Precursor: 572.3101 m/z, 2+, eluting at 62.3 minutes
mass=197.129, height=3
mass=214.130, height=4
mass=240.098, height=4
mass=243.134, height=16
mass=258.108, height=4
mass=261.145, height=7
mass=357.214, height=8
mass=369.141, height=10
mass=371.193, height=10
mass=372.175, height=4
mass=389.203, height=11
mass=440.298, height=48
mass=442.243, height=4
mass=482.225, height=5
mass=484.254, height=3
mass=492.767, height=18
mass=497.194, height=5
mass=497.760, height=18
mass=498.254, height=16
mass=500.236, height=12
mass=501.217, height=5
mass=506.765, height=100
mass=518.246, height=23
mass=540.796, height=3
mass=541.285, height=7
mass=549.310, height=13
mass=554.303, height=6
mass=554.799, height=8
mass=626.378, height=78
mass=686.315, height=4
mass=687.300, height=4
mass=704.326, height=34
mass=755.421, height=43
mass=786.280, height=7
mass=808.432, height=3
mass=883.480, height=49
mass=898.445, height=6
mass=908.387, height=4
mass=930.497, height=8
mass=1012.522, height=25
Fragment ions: 214.130 = b2 | 240.098 = internal EQ-H2O | 243.134 = y2-H2O | 258.108 = internal EQ | 261.145 = y2 | 371.193 = y3-H2O | 372.175 = y3-NH3 | 389.203 = y3 | 440.298 = b4 | 442.243 = b7^2+ | 497.760 = b8-H2O^2+ | 498.254 = b8-NH3^2+ | 500.236 = y4-H2O | 501.217 = y4-NH3 | 506.765 = b8^2+ | 518.246 = y4 | 626.378 = b5 | 686.315 = y5-H2O | 687.300 = y5-NH3 | 704.326 = y5 | 755.421 = b6 | 883.480 = b7 | 930.497 = y7 | 1012.522 = b8
Peptide: GRLLWEQEL
Conf.: 99%
Modified residues: none | Calculated mass: 1142.6084 Da | Error: -2.4 ppm | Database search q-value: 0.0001 | Source protein: Actin nucleation-promoting factor WAS (WAS, P42768) | Protein positions: 93-101 | Measured neutral mass: 1142.606 Da | Residues the ladder does not order: G1-R2

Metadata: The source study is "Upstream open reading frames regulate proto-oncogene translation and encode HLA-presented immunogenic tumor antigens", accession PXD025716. Taxonomy: Homo sapiens. Recorded for this sample: material: CD34-enriched hematopoietic progenitor cells from mobilized blood; clinical group: benign (no hematological malignancy); extract: HLA class I peptides (W6/32 immunoaffinity); method: nano-LC-MS/MS, Orbitrap Fusion Lumos, CID, positive. No protease was used to prepare these peptides. Fragmented by CID.